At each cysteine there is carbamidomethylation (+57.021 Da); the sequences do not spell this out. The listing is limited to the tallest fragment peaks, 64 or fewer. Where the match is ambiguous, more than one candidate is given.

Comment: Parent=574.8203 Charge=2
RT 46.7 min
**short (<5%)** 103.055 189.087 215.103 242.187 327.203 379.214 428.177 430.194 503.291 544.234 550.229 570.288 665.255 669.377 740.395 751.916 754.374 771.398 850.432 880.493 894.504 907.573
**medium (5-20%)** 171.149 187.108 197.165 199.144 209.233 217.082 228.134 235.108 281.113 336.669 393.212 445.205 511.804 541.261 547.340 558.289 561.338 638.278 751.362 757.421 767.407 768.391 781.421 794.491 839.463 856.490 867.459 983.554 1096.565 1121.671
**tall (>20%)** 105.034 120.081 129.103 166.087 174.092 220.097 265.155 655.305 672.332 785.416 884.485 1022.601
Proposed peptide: KSDNLNIVVF (almost certain)
Modifications: none
Precursor mass error: +2.0 ppm
Explained intensity: 55%
Cleavages seen: 6 of 9
Precursor neutral mass: 1147.626 Da
Order not fixed by the main ion series: K1-N4
Peaks accounted for: 120.081 -> Imm-F, 166.087 -> y1, 171.149 -> int. VV-28, 199.144 -> int. VV, 228.134 -> int. NL, 265.155 -> y2, 327.203 -> int. NIV, 336.669 -> b6(2+), 393.212 -> b7(2+), 428.177 -> b4-17, 430.194 -> int. SDNL, 445.205 -> b4, 541.261 -> b5-17, 558.289 -> b5, 655.305 -> b6-17, 672.332 -> b6, 757.421 -> a7, 767.407 -> b7-18, 768.391 -> b7-17, 785.416 -> b7, 856.490 -> a8, 867.459 -> b8-17, 884.485 -> b8, 983.554 -> b9

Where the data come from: The biological source of the sample is Macrostomum lignano. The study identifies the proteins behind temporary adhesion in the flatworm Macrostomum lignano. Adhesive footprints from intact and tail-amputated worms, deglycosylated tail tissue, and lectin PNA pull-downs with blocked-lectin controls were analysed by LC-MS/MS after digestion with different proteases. Sample details: strain: DV1; material: tail tissue; extract: deglycosylated. Peptides were generated by digestion with Lys-N. Instrument = Q Exactive; fragmentation = HCD.